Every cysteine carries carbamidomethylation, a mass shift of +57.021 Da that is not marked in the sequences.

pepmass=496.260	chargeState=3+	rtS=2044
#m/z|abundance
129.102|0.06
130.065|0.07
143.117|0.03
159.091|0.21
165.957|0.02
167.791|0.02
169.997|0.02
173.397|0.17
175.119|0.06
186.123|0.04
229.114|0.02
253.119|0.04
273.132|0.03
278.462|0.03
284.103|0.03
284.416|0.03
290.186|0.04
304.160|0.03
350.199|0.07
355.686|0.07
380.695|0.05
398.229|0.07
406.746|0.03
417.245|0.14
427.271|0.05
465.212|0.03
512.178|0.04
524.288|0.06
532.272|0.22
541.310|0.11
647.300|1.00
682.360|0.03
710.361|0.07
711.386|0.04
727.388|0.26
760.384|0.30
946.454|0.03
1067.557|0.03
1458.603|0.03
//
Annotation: [(175.119, "y1"), (304.160, "y2"), (417.245, "y3"), (532.272, "y4"), (647.300, "y5"), (760.384, "y6"), (380.695, "y6++"), (946.454, "y7"), (186.123, "b2"), (427.271, "b5"), (541.310, "b6"), (727.388, "b7"), (524.288, "b6-NH3"), (710.361, "b7-NH3"), (355.686, "b7-NH3++"), (159.091, "W immonium")]
Peptide candidates:
1. GKGALNWLDDIER | 99%
Chemical formula: C65H103N19O21; Calculated mass: 1485.7576 Da; Explained intensity: 73%; Bond coverage: 9 of 12; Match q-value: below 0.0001; Source protein: Ubiquinone biosynthesis O-methyltransferase (ubiG2, A0A0D8FUY8); Residues: 124-136; Termini: one end was not made by the enzyme

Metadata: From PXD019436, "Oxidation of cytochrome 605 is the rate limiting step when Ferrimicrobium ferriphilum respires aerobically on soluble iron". The sample was sourced from Ferrimicrobium acidiphilum DSM 19497. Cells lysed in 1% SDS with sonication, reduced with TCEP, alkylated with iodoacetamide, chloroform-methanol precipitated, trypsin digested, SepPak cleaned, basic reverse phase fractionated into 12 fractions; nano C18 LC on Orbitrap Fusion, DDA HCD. Sample conditions: run type: fraction series; strain: DSM 19497; material: cells; fraction: basic reverse phase fraction 10. The digesting enzyme was trypsin. Spectra were acquired by HCD fragmentation; the instrument was Orbitrap Fusion.